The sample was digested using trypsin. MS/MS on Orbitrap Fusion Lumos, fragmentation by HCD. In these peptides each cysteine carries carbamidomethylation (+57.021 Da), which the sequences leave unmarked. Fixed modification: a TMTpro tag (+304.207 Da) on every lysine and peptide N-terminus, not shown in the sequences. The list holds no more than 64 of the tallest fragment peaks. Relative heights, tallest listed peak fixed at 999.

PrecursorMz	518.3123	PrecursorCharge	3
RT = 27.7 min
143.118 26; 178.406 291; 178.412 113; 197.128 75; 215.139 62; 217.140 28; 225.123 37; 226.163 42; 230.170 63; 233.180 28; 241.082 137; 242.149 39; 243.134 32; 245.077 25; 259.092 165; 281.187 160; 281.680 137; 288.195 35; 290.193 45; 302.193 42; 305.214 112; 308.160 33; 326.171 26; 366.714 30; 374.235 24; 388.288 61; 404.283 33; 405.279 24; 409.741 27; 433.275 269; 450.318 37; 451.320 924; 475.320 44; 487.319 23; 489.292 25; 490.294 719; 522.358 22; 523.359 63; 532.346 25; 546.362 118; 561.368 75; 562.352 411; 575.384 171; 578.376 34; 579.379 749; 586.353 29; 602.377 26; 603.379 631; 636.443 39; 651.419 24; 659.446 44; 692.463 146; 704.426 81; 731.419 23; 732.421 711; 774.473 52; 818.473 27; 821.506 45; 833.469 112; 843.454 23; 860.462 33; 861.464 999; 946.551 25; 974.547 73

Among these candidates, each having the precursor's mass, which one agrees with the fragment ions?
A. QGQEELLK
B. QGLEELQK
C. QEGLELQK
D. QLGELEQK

B.

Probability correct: 0.99
Explained peaks:
215.139,int(LE-CO)
225.123,int(LE-H2O)
226.163,y1++
241.082,int(EE-H2O)
242.149,int(LQ)
243.134,int(LE)
259.092,int(EE)
281.680,y2-NH3++
290.193,y2++
305.214,tag ion
405.279,a1+
433.275,b1+
451.320,y1+
490.294,b2+
561.368,y2-H2O+
562.352,y2-NH3+
575.384,a3+
579.379,y2+
586.353,b3-NH3+
603.379,b3+
692.463,y3+
704.426,a4+
732.421,b4+
821.506,y4+
833.469,a5+
843.454,b5-H2O+
861.464,b5+
946.551,a6+
974.547,b6+